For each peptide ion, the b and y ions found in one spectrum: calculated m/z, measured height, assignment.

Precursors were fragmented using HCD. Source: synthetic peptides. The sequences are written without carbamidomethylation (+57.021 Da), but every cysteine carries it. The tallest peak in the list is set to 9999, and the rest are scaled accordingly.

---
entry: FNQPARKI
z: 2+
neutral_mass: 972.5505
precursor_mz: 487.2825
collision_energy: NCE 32
mz: [584.388,262.119,712.446,390.177,413.748,826.489,132.102,260.197,292.698,416.298,714.368]
I: [9999,2700,2199,700,700,600,200,200,200,200,100]
assignment: ["y5+","b2+","y6+","b3+","y7++","y7+","y1+","y2+","y5++","y3+","b6+"]

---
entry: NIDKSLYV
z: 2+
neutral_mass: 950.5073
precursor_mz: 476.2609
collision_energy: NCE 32
mz: [118.086,724.388,281.150,228.134,671.372,558.288,609.361,343.161,471.256,837.472,834.436]
I: [9999,6596,5956,3191,2766,1915,1701,1277,638,638,425]
assignment: ["y1+","y6+","y2+","b2+","b6+","b5+","y5+","b3+","b4+","y7+","b7+"]

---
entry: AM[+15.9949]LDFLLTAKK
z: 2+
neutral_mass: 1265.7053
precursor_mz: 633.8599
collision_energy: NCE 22
mz: [1048.640,219.080,935.556,820.529,598.341,447.191,447.293,332.164,560.377,673.461,147.113,524.824,275.208,346.245,707.343,594.259,992.512,921.475,1120.607]
I: [9999,8500,5400,3899,3000,2500,2400,2099,1899,1899,1600,1600,1200,1200,1100,1000,600,400,300]
assignment: ["y9+","b2+","y8+","y7+","y10++","b4+","y4+","b3+","y5+","y6+","y1+","y9++","y2+","y3+","b6+","b5+","b9+","b8+","b10+"]

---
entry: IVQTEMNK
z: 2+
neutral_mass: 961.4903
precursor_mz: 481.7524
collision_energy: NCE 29
mz: [750.345,622.286,213.160,849.413,392.196,261.156,521.239,341.218,147.113,425.210,375.676]
I: [9999,5400,4499,4299,2500,2400,1700,600,500,400,300]
assignment: ["y6+","y5+","b2+","y7+","y3+","y2+","y4+","b3+","y1+","y7++","y6++"]

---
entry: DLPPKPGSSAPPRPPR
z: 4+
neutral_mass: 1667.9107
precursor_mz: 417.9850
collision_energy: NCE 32
mz: [559.807,480.941,672.381,511.281,373.540,623.854,360.219,229.118,369.224,416.239,448.590,482.770,719.431,175.119,395.738,439.254,1118.607]
I: [9999,2199,1400,900,700,700,600,400,300,300,300,300,300,200,200,200,200]
assignment: ["y11++","y14+++","y13++","y10++","y11+++","y12++","y6++","b2+","y3+","y12+++","y13+++","y9++","y6+","y1+","y7++","y8++","y11+"]

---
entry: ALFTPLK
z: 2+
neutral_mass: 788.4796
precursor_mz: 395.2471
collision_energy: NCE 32
mz: [357.250,605.366,147.113,458.297,185.128,260.197,718.450]
I: [9999,3000,2400,1899,1800,1400,400]
assignment: ["y3+","y5+","y1+","y4+","b2+","y2+","y6+"]

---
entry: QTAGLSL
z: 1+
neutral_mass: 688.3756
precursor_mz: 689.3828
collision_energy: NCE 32
mz: [230.114,219.134,358.172,558.288,471.256]
I: [9999,7211,4262,2295,1803]
assignment: ["b2+","y2+","b4+","b6+","b5+"]

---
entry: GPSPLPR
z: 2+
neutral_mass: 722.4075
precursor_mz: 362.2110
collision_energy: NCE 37
mz: [272.172,482.309,155.081,569.341,175.119,385.256,241.658,242.114]
I: [9999,9901,6601,5400,3401,2900,1400,800]
assignment: ["y2+","y4+","b2+","y5+","y1+","y3+","y4++","b3+"]